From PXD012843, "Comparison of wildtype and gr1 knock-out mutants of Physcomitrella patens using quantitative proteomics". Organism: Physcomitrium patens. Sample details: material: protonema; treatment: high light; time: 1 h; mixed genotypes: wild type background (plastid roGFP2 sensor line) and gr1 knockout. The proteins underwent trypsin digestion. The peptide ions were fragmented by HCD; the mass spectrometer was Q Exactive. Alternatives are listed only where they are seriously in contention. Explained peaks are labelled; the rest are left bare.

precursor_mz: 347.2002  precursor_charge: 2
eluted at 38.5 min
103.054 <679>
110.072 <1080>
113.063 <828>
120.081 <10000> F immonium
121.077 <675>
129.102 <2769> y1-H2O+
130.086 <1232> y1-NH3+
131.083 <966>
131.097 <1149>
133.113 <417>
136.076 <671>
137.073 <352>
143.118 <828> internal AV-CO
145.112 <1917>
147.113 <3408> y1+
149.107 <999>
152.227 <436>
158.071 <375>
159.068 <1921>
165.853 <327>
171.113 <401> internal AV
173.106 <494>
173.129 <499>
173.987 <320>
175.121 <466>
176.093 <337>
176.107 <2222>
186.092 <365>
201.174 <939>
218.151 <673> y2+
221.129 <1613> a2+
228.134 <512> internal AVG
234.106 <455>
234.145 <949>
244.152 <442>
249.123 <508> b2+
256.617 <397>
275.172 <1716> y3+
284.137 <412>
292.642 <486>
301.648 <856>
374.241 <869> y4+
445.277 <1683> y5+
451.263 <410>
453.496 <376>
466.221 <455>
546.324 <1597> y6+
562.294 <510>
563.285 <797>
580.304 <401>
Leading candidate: FTAVGAK, confident
Mods: none
Molecular formula: C32H52N8O9
Calculated monoisotopic mass: 692.3857 Da
Mass error: +0.2 ppm
Matched intensity: 52%
Cleavages seen: 6 of 6
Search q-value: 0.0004
Species: Physcomitrium patens
Order not fixed by the main ion series: none